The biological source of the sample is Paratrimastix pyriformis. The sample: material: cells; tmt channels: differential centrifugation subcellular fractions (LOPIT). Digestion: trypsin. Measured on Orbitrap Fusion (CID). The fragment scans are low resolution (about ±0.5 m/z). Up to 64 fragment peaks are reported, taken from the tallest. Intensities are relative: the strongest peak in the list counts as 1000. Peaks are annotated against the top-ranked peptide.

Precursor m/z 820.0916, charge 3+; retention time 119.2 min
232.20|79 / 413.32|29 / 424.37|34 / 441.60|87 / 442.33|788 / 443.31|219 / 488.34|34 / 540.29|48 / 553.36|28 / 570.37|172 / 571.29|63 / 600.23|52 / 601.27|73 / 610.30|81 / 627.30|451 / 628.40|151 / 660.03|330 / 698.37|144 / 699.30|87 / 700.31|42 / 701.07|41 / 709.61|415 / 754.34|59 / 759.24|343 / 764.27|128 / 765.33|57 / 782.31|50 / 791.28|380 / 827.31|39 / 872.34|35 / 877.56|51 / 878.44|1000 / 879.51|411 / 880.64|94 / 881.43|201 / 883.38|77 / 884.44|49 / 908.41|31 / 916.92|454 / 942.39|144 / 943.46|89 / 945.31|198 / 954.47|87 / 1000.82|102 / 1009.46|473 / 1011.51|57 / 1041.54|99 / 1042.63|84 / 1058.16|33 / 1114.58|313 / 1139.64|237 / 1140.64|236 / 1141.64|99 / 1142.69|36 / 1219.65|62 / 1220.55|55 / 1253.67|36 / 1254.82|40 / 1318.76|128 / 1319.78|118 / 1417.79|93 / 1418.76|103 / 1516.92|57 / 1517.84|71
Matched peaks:
ion	m/z
y2	232.20
y4-H2O	424.37
y4	442.33
y4 isotope	443.31
y5-NH3	553.36
y5	570.37
y5 isotope	571.29
b3	601.27
y6-NH3 or b8^2	610.30
y6	627.30
y6 isotope	628.40
b9^2	660.03
y7	698.37
b10^2	709.61
b11^2	759.24
b4	764.27
b4 isotope	765.33
y15^2	791.28
y8	827.31
b5	878.44
b5 isotope	879.51
b13^2	881.43
b14^2	916.92
y9	942.39
y9 isotope	943.46
b15^2	945.31
b16^2	1009.46
y10	1041.54
b8	1219.65
b8 isotope	1220.55
b9	1318.76
b9 isotope	1319.78
b10	1417.79
b10 isotope	1418.76
b11	1516.92
Peptide call: (tmt)-QDQYNPPFVVVDEAGQPIGR (near certain)
Bonds covered: 13 of 19 | Protein: phosphoglycerate mutase (2,3-diphosphoglycerate-independent) (iPGM, A0SNX3) | Protein positions: 267-286 | Order not fixed by the main ion series: Q1-Q3, P6-F8, P17-I18, G19-R20